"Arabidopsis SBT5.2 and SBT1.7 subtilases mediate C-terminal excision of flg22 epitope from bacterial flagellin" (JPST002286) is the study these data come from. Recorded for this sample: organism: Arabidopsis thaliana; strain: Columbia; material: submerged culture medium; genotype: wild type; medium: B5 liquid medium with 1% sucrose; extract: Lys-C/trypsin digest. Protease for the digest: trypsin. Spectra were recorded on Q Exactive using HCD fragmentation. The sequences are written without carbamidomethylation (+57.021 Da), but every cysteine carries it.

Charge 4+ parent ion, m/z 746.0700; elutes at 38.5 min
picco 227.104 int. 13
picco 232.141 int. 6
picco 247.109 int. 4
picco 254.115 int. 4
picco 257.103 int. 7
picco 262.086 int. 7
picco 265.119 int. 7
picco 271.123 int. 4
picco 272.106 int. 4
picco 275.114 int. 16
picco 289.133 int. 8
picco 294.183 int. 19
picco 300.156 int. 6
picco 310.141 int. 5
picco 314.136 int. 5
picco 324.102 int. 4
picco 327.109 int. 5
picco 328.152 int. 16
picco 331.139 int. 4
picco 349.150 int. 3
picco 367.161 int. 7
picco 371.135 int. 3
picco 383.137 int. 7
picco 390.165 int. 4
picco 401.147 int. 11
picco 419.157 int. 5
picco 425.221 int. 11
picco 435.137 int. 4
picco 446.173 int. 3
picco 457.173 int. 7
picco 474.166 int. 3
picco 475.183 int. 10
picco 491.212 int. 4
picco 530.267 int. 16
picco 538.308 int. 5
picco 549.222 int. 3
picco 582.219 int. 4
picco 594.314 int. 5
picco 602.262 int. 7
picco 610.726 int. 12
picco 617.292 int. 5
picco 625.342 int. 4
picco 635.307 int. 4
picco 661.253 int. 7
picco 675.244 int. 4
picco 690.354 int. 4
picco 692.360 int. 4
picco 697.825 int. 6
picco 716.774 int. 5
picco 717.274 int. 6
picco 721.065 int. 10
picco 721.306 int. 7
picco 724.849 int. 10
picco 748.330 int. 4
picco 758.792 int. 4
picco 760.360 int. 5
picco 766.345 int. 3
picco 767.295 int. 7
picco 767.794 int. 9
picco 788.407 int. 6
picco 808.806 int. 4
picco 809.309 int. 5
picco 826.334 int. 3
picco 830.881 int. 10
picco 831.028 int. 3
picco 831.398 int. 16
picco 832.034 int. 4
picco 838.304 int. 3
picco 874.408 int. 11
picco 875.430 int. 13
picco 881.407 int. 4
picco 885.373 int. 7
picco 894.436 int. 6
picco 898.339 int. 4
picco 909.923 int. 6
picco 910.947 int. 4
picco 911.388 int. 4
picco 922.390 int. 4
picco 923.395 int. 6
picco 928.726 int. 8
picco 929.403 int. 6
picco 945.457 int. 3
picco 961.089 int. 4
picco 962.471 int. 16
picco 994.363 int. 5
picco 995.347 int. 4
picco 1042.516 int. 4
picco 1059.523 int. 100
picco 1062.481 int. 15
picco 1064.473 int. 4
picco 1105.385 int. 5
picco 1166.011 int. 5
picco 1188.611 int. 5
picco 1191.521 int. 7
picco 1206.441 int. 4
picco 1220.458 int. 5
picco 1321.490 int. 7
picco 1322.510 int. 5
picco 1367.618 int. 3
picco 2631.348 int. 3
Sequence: TPEYCCSGAHGTPDTCKPSSYSLMFK (confidence 99%)
Fragment annotation:
int(PE): 227.10
int(TC): 262.09
int(CK): 289.13
y2: 294.18
a3: 300.16
b3-H2O: 310.14
int(TPD): 314.14
int(YC): 324.10
b3: 328.15
int(PEY): 390.17
y3: 425.22
int(PDTC): 474.17
b4: 491.21
y9^2: 530.27
y4: 538.31
b10^2: 582.22
y10^2: 594.31
int(PDTCK): 602.26
b11^2: 610.73
y5: 625.34
int(PSSYSL): 635.31
b12^2: 661.25
y12^2: 724.85
b14^2: 767.30
b14^2 13C: 767.79
y6: 788.41
b15-H2O^2: 808.81
b15-H2O^2 13C: 809.31
y14^2: 830.88
y22^3: 831.03
y7: 875.43
y15^2: 881.41
y23^3: 885.37
y16^2: 909.92
y8-NH3: 945.46
y8: 962.47
y9: 1059.52
y21^2: 1166.01
b11: 1220.46
b12: 1321.49